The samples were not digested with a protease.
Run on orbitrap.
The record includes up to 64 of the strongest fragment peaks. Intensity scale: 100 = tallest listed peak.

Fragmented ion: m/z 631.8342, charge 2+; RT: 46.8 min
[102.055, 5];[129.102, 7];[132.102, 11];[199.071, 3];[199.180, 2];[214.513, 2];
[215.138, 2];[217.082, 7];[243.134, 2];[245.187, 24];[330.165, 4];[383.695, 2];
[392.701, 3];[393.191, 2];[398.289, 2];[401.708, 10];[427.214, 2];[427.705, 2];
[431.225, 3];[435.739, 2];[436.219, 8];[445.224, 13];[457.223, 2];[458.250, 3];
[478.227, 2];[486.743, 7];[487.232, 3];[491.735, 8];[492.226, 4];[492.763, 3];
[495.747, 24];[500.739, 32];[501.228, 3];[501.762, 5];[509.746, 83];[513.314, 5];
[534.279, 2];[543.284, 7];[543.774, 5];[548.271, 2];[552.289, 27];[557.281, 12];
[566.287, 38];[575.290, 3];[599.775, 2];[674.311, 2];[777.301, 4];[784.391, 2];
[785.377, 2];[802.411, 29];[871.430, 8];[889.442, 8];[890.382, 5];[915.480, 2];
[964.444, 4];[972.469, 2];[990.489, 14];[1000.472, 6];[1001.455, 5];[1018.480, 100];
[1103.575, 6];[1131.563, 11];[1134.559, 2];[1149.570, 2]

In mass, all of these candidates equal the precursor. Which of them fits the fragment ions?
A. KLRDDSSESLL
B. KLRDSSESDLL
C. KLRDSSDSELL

The answer is C.

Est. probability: 0.99
Annotation:
- 1018.480: b9
- 509.746: b9^2+
- 566.287: b10^2+
- 500.739: b9-18^2+
- 802.411: b7
- 245.187: y2
- 990.489: a9
- 445.224: b8^2+
- 557.281: b10-18^2+
- 132.102: y1
- 1131.563: b10
- 401.708: b7^2+
- 436.219: b8-18^2+
- 871.430: b8-18
- 889.442: b8
- 217.082: int SE
- 1103.575: a10
- 1000.472: b9-18
- 102.055: imm. E
- 513.314: b4
- 1001.455: b9-17
- 330.165: int SEL
- 501.228: b9-17^2+
- 199.071: int SE-18
- 392.701: b7-18^2+
- 784.391: b7-18
- 785.377: b7-17
- 1134.559: y10
- 398.289: b3
- 393.191: b7-17^2+
- 215.138: int EL-28
- 243.134: int EL